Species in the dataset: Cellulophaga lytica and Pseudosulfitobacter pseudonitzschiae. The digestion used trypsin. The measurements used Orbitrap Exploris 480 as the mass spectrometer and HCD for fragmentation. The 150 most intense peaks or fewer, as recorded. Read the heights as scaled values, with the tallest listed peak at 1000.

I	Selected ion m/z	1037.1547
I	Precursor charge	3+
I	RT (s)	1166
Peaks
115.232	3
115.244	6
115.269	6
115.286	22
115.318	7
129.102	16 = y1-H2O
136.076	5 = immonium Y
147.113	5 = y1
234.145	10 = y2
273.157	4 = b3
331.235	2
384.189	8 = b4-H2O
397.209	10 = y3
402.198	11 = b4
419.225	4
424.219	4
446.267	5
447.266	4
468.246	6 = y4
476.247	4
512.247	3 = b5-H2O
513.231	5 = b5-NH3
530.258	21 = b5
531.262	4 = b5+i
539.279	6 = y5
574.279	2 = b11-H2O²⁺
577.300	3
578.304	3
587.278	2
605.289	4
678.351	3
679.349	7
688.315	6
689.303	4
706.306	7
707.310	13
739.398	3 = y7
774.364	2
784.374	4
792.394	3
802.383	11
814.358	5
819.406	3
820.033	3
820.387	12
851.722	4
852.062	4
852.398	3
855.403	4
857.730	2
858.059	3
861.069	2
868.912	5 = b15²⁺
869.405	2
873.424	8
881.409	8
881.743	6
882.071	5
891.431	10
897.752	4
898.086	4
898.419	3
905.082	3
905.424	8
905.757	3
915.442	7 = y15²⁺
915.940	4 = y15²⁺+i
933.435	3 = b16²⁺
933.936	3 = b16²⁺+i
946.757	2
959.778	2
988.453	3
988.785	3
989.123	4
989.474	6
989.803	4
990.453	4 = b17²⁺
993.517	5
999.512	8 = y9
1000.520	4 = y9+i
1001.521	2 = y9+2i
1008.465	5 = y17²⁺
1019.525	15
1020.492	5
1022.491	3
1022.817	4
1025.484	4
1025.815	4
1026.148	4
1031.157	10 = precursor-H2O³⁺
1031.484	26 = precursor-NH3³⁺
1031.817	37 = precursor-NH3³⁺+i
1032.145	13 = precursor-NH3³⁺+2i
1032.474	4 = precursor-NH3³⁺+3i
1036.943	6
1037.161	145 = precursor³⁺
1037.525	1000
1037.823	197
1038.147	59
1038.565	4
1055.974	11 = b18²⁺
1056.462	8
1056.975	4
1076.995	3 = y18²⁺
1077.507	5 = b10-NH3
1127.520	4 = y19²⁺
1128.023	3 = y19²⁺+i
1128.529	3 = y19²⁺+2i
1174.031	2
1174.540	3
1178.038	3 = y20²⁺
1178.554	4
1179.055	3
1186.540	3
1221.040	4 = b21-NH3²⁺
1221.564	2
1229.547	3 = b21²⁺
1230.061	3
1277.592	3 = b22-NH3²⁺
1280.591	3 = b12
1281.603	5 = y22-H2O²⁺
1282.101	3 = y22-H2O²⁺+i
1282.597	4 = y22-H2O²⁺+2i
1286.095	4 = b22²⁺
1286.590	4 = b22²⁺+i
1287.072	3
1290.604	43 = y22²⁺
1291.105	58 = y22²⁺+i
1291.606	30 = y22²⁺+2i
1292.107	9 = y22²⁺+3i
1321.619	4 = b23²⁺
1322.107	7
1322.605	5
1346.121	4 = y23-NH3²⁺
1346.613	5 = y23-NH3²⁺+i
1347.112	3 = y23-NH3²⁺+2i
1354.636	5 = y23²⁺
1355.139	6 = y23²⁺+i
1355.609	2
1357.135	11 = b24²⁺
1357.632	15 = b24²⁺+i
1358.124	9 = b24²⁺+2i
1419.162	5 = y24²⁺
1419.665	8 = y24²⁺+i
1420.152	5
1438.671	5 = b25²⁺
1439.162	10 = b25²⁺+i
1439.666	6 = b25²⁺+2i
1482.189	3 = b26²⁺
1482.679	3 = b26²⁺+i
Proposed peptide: SGKEQPQTTHADRYHENMPYSIAAYSK
Assignment confidence: high, 99%
Alternatives: none
Modifications: none | Elemental formula: C134H201N39O45S | Precursor error: +2.0 ppm | Organism: Cellulophaga lytica | Precursor neutral mass: 3108.442 Da | Residues the ladder does not order: S1-K3, P6-Q7, A11-D12, R13-H15, P19-Y20